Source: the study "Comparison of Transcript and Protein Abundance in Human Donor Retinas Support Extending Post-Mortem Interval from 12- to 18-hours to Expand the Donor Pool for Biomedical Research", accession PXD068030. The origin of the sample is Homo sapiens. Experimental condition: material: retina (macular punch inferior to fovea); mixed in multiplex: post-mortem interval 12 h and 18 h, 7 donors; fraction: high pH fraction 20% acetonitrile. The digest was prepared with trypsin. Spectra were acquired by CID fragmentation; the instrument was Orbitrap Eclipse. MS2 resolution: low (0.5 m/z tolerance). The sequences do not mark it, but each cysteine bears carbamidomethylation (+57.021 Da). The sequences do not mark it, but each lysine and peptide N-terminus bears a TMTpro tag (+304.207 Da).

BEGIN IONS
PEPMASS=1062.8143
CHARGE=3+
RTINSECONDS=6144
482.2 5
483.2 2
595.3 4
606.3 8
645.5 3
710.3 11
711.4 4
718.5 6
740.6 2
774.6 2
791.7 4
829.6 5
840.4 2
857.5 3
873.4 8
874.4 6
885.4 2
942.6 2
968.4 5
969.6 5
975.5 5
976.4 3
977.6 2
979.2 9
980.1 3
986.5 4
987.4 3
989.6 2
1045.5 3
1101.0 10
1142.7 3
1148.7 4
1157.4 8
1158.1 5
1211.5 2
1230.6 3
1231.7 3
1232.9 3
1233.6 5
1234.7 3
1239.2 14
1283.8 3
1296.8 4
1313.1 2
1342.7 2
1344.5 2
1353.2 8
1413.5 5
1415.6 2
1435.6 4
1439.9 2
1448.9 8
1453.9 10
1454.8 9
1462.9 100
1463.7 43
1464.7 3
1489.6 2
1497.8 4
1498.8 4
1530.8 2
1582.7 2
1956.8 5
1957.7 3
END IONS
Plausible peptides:
1. EATPENDPNYFMNEPTFYTSDGVPF: 85%
Mods: only the fixed ones
Error: +2.3 ppm
Intensity explained: 38%
Backbone bonds with an ion: 9 of 24
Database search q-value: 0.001
Species: Homo sapiens
Precursor neutral mass: 3185.421 Da
Specificity: one end was not made by the enzyme
Residues the ladder does not order: E1-T3, P4-Y10, N13-E14, P15-F17, S20-V23, P24-F25
Explained peaks: y8 885.4, y11 1230.6, b3 606.3, b10 1435.6, b11 1582.7, b12(2+) 857.5, b14 1956.8, b14(2+) 979.2, b18(2+) 1232.9, b19(2+) 1283.8, b23(2+) 1462.9, b23-H2O(2+) or b23-NH3(2+) 1453.9, y11 iso1 1231.7, b14 iso1 1957.7